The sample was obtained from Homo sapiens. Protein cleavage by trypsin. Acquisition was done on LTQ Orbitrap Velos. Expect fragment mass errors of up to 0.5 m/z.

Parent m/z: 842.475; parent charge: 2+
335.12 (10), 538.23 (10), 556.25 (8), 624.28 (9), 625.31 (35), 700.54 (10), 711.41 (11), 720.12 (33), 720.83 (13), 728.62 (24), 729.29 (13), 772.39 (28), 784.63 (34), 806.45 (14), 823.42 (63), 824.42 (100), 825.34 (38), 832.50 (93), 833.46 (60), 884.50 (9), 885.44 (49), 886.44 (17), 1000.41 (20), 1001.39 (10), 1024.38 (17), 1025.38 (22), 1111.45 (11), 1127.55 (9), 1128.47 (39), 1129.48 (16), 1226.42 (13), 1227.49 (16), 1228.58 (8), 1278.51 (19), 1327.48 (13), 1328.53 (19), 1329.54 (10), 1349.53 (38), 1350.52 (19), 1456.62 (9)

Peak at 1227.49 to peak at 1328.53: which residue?
Taking the difference yields 101.04, in agreement with threonine (T), residue mass 101.05.

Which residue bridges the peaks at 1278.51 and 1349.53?
The gap is 71.02, which matches alanine (A), residue mass 71.04.

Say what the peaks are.
* 885.44 = y8
* 1128.47 = y10
* 1349.53 = b12
* 625.31 = y6
* 772.39 = y7
* 1000.41 = y9
* 1328.53 = y12
* 1278.51 = b11
* 1350.52 = b12 13C
* 886.44 = y8 13C
* 1129.48 = y10 13C
* 1227.49 = y11
* 729.29 = y13^2
* 1111.45 = y10-17
* 1001.39 = y9 13C
* 538.23 = b5-18
* 1329.54 = y12 13C
* 335.12 = y3
* 1456.62 = y13
* 556.25 = b5
* 1228.58 = y11 13C

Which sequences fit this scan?
VQQTVQDLFGR[Label:13C(6)]APSK[Label:2H(4)], firm

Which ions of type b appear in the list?
b5, b11 and b12.

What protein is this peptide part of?
Stress-70 protein, mitochondrial (HSPA9, P38646), residues 395 to 409.

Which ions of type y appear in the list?
y3, y6, y7, y8, y9, y10, y11, y12 and y13.

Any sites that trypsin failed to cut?
Zero.